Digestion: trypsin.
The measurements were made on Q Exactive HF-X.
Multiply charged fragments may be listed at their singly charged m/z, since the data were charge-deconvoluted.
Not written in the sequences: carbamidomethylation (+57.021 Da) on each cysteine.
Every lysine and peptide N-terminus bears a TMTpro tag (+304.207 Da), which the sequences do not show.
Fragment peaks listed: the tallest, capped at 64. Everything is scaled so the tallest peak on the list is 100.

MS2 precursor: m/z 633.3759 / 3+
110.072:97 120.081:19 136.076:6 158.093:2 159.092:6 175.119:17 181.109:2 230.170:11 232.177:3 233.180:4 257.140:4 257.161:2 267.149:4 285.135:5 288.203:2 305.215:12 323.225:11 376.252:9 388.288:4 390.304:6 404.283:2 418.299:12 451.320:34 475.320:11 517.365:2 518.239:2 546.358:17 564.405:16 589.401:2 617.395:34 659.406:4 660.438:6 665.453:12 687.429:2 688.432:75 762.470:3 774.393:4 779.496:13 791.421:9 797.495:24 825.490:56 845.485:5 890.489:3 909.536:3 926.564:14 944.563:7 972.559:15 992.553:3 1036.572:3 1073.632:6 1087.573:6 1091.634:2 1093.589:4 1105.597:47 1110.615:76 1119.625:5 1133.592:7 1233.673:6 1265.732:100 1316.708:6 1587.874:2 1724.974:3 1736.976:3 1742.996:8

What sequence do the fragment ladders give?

The uncharged mass of the precursor at m/z 633.3759 (3+) is 1897.106 Da.

Starting from water plus a proton (19.018), the y series reads from the C-terminus:
y1 451.320: +432.302 = K(+304.21)
y2 564.405: +113.085 = L/I
y3 665.453: +101.048 = T
y4 779.496: +114.043 = N
y5 926.564: +147.068 = F
y6 1073.632: +147.068 = F
From the last y ion to the whole peptide (MH+): 824.48 = a gap (residues unknown)

b ladder, starting at 1.007 for a proton, read from the N-terminus:
b1 418.299: +417.292 = L/I with the terminal +304.21
b2 546.358: +128.059 = Q
b3 617.395: +71.037 = A
b4 688.432: +71.037 = A
b5 825.490: +137.058 = H
b6 972.559: +147.069 = F
b7 1119.625: +147.066 = F
b8 1233.673: +114.048 = N
MH+ - H2O - last b ion: 646.43 = a gap (residues unknown)

Peptide matched to the spectrum: IQAAHFFNTLK, computed mass 1897.107 Da. The mass differences alone cannot distinguish L from I.

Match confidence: secure
Peak assignments:
mz,ion
110.072,Imm-H
120.081,Imm-F
257.140,HF-CO internal
285.135,HF internal
305.215,intact tag
390.304,a1+
418.299,b1+
451.320,y1+
546.358,b2+
564.405,y2+
589.401,a3+
617.395,b3+
660.438,a4+
665.453,y3+
688.432,b4+
762.470,y4-NH3+
779.496,y4+
797.495,a5+
825.490,b5+
909.536,y5-NH3+
926.564,y5+
944.563,a6+
972.559,b6+
1073.632,y6+
1091.634,a7+
1119.625,b7+
1233.673,b8+
1316.708,b9-H2O+